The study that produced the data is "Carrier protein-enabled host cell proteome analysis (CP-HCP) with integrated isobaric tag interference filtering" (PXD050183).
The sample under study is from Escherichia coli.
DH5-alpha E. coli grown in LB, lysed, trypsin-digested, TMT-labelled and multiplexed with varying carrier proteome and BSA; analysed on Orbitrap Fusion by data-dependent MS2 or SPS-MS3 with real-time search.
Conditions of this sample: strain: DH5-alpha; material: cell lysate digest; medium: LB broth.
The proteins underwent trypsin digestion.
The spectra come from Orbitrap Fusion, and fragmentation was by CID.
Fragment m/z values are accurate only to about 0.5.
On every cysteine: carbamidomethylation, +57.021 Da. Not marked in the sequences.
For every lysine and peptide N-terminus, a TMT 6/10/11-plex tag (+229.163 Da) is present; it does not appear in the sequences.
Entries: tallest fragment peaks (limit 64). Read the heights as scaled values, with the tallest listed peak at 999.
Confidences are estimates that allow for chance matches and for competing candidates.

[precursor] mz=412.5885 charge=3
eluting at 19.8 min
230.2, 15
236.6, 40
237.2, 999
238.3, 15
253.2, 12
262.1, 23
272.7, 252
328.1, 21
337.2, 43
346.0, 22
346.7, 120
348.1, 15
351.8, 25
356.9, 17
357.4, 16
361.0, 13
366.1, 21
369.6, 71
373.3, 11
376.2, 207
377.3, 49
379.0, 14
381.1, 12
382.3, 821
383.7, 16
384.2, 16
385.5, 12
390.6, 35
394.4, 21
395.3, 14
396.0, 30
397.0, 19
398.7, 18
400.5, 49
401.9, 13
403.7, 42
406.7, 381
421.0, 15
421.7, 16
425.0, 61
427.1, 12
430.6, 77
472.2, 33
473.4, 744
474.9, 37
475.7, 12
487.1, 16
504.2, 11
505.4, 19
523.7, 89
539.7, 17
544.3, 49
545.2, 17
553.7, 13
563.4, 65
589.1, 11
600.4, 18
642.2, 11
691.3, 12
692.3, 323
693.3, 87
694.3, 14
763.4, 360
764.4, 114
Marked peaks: 376.2 y1+, 473.4 y2+, 237.2 y2++, 544.3 y3+, 272.7 y3++, 337.2 y4++, 563.4 b3+, 692.3 b4+, 346.7 b4++, 763.4 b5+, 382.3 b5++, 406.7 parent-H2O+++, 545.2 y3+ 13C, 693.3 b4+ 13C, 764.4 b5+ 13C
Best candidate: FSVEAPK (high)
Formula: C52[13C]8H96N10[15N]2O15 | Mass error: +8.8 ppm | Bond coverage: 4 of 6 | Precursor neutral mass: 1234.744 Da | Order taken from the database: F1-V3